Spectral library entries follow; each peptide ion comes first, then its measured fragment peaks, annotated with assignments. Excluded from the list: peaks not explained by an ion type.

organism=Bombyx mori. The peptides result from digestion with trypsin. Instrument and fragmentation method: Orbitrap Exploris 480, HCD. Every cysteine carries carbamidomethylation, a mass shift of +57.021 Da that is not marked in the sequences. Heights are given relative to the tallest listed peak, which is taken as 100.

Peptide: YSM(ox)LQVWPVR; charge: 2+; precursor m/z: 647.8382
136.08; 80.3% [immonium Y]
158.09; 21.2% [y1-NH3]
159.09; 16.1% [immonium W]
169.13; 35.5% [internal-PV-CO]
175.12; 100.0% [y1]
197.13; 39.9% [internal-PV]
223.11; 18.1% [a2]
233.13; 11.1% [internal-M(ox)L-CO]
235.08; 21.4% [internal-SM(ox)]
242.15; 6.5% [internal-LQ]
251.10; 10.8% [b2]
261.13; 6.5% [internal-M(ox)L]
348.16; 7.2% [internal-SM(ox)L]
354.22; 19.9% [y3-NH3]
371.24; 83.1% [y3]
380.13; 21.6% [b3-H2O]
389.19; 7.3% [internal-M(ox)LQ]
398.14; 25.5% [b3]
476.22; 5.4% [internal-SM(ox)LQ]
511.23; 7.4% [b4]
540.30; 8.8% [y4-NH3]
557.32; 84.2% [y4]
575.29; 6.0% [b5-CH4SO]
639.28; 5.1% [b5]
656.39; 64.6% [y5]
767.43; 12.3% [y6-NH3]
784.45; 76.7% [y6]
880.52; 5.0% [y7-NH3]
897.54; 64.7% [y7]
980.57; 17.0% [y8-CH4SO]
1044.57; 6.8% [y8]
Reliability: confident, 99%

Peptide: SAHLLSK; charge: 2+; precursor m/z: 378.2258
84.08; 95.1% [immonium K-NH3]
86.10; 81.8% [immonium L/I]
101.11; 7.9% [immonium K]
110.07; 98.5% [immonium H]
129.10; 100.0% [y1-H2O]
130.09; 51.8% [y1-NH3]
131.08; 55.3% [a2]
147.11; 60.2% [y1]
159.08; 15.8% [b2]
209.10; 7.6% [internal-AH]
216.14; 13.5% [y2-H2O]
223.16; 17.3% [internal-HL-CO]
234.15; 41.7% [y2]
251.15; 32.8% [internal-HL]
278.13; 17.9% [b3-H2O]
296.14; 57.2% [b3]
299.19; 49.7% [y5^2+]
322.19; 7.4% [internal-AHL]
334.71; 10.0% [y6^2+]
347.23; 18.1% [y3]
364.24; 8.8% [internal-HLL]
381.23; 9.8% [a4]
409.22; 30.7% [b4]
460.31; 27.6% [y4]
522.31; 9.8% [b5]
597.38; 20.4% [y5]
Reliability: confident, 99%

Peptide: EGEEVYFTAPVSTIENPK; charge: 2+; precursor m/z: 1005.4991
169.06; 8.8% [b2-H2O]
187.07; 17.2% [b2]
229.12; 9.7% [internal-EV]
241.08; 20.7% [internal-EE-H2O]
244.17; 17.1% [y2]
259.09; 17.0% [internal-EE]
298.11; 25.2% [b3-H2O]
316.12; 31.7% [b3]
358.16; 8.1% [internal-EEV]
358.21; 15.2% [y3]
415.19; 11.9% [internal-GEEV]
427.15; 31.8% [b4-H2O]
445.16; 32.2% [b4]
487.26; 15.2% [y4]
516.23; 14.1% [a5]
526.22; 17.9% [b5-H2O]
544.23; 15.0% [b5]
707.29; 8.5% [b6]
788.42; 18.7% [y7]
984.54; 100.0% [y9]
1055.58; 45.0% [y10]
1156.63; 58.8% [y11]
1303.70; 51.7% [y12]
1466.76; 54.5% [y13]
1565.84; 7.0% [y14]
Reliability: confident, 99%

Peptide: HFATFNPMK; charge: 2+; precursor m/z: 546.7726
120.08; 94.2% [immonium F]
129.10; 48.9% [y1-H2O]
130.09; 33.0% [y1-NH3]
147.11; 57.5% [y1]
257.14; 86.4% [a2]
261.13; 19.8% [y2-NH3]
278.15; 27.9% [y2]
285.14; 76.6% [b2]
375.21; 100.0% [y3]
457.22; 24.9% [b4]
489.25; 19.5% [y4]
604.29; 32.9% [b5]
718.34; 90.0% [b6]
808.41; 30.2% [y7]
955.48; 14.6% [y8]
Reliability: confident, 99%

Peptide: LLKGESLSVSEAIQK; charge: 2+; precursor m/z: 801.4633
199.18; 100.0% [a2]
227.18; 30.4% [b2]
257.16; 57.0% [y2-H2O]
258.14; 77.8% [y2-NH3]
275.17; 71.9% [y2]
288.12; 24.6% [internal-SEA]
315.17; 24.2% [internal-KGE]
388.26; 29.7% [y3]
412.30; 25.0% [b4]
459.30; 38.6% [y4]
541.34; 22.8% [b5]
588.34; 18.4% [y5]
675.37; 46.8% [y6]
688.39; 32.7% [y13^2+]
774.44; 21.0% [y7]
861.47; 48.2% [y8]
974.56; 20.2% [y9]
1061.59; 31.2% [y10]
1247.66; 58.3% [y12]
Reliability: confident, 99%

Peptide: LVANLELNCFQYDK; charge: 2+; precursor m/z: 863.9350
158.09; 5.2% [internal-AN-CO]
185.17; 100.0% [a2]
186.09; 24.4% [internal-AN]
200.14; 12.8% [internal-NL-CO]
213.16; 59.9% [b2]
228.14; 10.1% [internal-NL]
243.14; 9.3% [internal-LE]
262.14; 12.7% [y2]
275.08; 5.5% [internal-NC]
284.20; 11.6% [b3]
285.16; 8.6% [internal-VAN]
299.17; 11.7% [internal-ANL]
398.24; 12.2% [b4]
425.20; 16.7% [y3]
428.22; 5.9% [internal-ANLE]
536.24; 9.2% [y4-NH3]
553.27; 12.3% [y4]
700.33; 13.4% [y5]
798.39; 5.9% [y13-H2O^2+]
860.36; 14.6% [y6]
974.41; 27.4% [y7]
1087.50; 30.1% [y8]
1198.54; 6.1% [y9-H2O]
1199.51; 5.9% [y9-NH3]
1216.54; 29.6% [y9]
1329.63; 11.2% [y10]
1443.67; 8.0% [y11]
1514.72; 22.3% [y12]
Reliability: confident, 99%